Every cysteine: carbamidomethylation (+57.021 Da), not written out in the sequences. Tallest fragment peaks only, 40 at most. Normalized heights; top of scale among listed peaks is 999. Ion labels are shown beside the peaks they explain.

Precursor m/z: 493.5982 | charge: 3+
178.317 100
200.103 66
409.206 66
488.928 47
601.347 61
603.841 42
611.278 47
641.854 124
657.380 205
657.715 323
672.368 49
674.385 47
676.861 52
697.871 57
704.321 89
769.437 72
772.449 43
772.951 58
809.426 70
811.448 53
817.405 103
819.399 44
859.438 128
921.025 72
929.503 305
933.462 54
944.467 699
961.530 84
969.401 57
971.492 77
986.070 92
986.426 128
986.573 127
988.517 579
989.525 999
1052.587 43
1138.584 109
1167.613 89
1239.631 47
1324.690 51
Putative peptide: IPALMDHSGATPIR
Est. probability: 60%

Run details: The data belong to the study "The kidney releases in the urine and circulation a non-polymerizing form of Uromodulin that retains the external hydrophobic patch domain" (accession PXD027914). Proteolysis: trypsin. How were the ions fragmented? By EThcD.